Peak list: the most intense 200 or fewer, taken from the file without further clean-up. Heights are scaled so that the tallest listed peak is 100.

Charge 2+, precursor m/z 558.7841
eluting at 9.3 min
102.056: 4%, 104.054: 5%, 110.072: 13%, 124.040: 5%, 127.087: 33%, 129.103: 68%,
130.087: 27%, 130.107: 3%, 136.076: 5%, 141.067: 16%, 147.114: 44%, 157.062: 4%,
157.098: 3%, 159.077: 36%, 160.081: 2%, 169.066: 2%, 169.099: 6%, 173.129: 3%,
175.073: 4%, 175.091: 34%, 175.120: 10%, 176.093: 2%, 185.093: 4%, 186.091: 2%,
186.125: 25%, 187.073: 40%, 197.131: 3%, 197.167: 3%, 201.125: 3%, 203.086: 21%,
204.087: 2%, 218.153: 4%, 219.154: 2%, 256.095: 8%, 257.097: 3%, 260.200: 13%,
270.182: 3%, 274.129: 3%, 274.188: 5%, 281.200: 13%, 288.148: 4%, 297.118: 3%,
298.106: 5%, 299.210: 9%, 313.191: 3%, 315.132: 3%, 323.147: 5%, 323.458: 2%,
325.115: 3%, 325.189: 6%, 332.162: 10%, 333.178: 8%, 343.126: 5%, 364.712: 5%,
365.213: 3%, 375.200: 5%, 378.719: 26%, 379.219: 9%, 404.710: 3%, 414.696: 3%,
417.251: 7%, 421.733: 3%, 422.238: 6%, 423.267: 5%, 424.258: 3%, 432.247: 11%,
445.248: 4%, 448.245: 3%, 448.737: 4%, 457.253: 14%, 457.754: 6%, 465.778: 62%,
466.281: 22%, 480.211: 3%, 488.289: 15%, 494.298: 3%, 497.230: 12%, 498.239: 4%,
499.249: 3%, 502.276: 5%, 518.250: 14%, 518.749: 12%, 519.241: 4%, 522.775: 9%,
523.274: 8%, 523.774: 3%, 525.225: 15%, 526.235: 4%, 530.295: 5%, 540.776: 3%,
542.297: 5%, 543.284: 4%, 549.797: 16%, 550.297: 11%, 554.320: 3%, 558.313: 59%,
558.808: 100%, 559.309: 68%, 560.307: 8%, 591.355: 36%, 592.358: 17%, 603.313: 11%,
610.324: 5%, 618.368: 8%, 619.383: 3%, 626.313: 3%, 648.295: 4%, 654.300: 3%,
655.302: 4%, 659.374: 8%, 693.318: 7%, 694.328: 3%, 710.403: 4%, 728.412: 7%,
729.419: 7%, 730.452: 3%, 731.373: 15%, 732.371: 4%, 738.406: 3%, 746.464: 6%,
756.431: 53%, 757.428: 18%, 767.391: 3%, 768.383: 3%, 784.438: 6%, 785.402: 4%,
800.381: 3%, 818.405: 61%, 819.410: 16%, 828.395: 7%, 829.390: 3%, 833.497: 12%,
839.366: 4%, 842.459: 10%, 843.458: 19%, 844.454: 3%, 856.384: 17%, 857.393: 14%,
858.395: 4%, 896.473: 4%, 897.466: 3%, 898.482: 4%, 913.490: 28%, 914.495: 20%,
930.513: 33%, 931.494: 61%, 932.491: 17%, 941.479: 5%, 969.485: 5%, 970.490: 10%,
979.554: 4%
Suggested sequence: GESSPVQVGEK [near certain]
Modifications: none
Formula: C46H77N13O19
Calculated monoisotopic mass: 1115.5459 Da
Error: +7.0 ppm
Intensity explained: 24%
Backbone bonds with an ion: 7 of 10
Source protein: 4TM region of DNA translocase FtsK/SpoIIIE (DEACI_0382, A0A8S0XZI9)
Residues: 204-214
Species: Acididesulfobacillus acetoxydans
Precursor neutral mass: 1115.554 Da
Ion assignments:
ion	m/z
immonium E	102.056
y1-H2O	129.103
y1-NH3	130.087
y1-H2O isotope	130.107
y1	147.114
a2	159.077
a2 isotope	160.081
b2	187.073
b3-H2O	256.095
b3-H2O isotope	257.097
int(PVQ)	325.189
y3	333.178
b4-H2O	343.126
y7 2+	378.719
y7 2+ isotope	379.219
y8 2+	422.238
int(PVQV)	424.258
y4	432.247
y5-H2O	542.297
y5-NH3	543.284
int(PVQVGE)	610.324
y6	659.374
y7	756.431
y7 isotope	757.428
y8	843.458
y8 isotope	844.454

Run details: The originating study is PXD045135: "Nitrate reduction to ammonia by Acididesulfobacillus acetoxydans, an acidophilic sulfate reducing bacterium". Sample organism: Acididesulfobacillus acetoxydans. Experimental condition: strain: DSM 29876; material: cells; medium: anoxic basal medium with glycerol and yeast extract; time: mid-exponential phase; treatment: sulfate as electron acceptor (20 mM sulfate). Digestion of the proteins employed trypsin. Measured on Orbitrap Exploris 480 (HCD).